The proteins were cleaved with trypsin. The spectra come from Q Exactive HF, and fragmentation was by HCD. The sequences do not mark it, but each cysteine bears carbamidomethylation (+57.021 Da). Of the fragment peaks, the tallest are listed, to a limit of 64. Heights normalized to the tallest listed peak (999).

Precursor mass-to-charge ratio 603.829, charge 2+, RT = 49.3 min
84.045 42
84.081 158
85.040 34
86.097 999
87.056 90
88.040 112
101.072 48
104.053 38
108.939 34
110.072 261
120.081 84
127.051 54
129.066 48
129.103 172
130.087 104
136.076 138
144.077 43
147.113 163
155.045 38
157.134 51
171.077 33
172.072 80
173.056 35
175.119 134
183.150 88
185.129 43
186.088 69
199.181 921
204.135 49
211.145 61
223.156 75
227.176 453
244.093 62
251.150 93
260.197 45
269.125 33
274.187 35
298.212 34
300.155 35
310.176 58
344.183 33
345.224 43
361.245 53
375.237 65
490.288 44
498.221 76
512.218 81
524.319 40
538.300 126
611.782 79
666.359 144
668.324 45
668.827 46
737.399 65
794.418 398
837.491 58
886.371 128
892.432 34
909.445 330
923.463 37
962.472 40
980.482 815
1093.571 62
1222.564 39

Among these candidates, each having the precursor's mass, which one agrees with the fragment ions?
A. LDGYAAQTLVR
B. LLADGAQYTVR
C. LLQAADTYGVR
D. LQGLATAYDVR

Candidate B. For the b and y ions, the match counts are 3 for A, 12 for B, 5 for C and 3 for D.

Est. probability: 0.99
What each peak is: 84.045 = Imm-Q-NH3, 86.097 = Imm-L/I, 88.040 = Imm-D, 101.072 = Imm-Q, 129.066 = int GA, 136.076 = Imm-Y, 157.134 = int LA-CO, 173.056 = int DG, 175.119 = y1, 185.129 = int LA, 199.181 = a2, 227.176 = b2, 244.093 = int ADG, 274.187 = y2, 298.212 = b3, 300.155 = int LAD, 375.237 = y3, 538.300 = y4, 666.359 = y5, 737.399 = y6, 794.418 = y7, 909.445 = y8, 962.472 = y9-H2O, 980.482 = y9, 1093.571 = y10